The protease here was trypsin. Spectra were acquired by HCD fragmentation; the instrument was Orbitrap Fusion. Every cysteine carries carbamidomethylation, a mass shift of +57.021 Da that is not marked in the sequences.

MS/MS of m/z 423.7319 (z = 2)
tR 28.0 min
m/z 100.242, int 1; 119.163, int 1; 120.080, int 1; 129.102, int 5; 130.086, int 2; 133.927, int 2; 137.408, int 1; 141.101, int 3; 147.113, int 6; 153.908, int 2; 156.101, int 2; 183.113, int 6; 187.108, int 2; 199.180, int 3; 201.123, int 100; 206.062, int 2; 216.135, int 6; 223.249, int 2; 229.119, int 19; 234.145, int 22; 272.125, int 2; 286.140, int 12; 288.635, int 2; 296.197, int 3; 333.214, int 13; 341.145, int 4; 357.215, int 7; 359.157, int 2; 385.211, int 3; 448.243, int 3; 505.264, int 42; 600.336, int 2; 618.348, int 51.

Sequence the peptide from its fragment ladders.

With a charge of 2+, the precursor at m/z 423.7319 amounts to 845.449 Da as a neutral molecule.

y ions in order from the C-terminus, measured from water plus a proton (19.018):
y1 147.113: +128.095 = K
y2 234.145: +87.032 = S
y3 333.214: +99.069 = V
y4 448.243: +115.029 = D
y5 505.264: +57.021 = G
y6 618.348: +113.084 = L/I
Last y -> MH+ (whole peptide): 228.11 = perhaps D + L/I, or E + V, or M + P (order unknown)

From these steps alone: [228.11 Da]LGDVSK. Read L as L or I.

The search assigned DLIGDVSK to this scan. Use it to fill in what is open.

- DL: calculated 228.111, observed 228.11
Total: 845.449 Da calculated, 845.449 Da from the precursor.

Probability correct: 0.99
Fragment annotation: 147.113 -> y1; 234.145 -> y2; 333.214 -> y3; 448.243 -> y4; 505.264 -> y5; 618.348 -> y6; 229.119 -> b2; 129.102 -> y1-H2O; 130.086 -> y1-NH3; 216.135 -> y2-H2O; 600.336 -> y6-H2O; 357.215 -> y7-H2O^2+; 201.123 -> a2; 187.108 -> int VS; 272.125 -> int GDV; 286.140 -> int IGD; 359.157 -> int GDVS; 385.211 -> int IGDV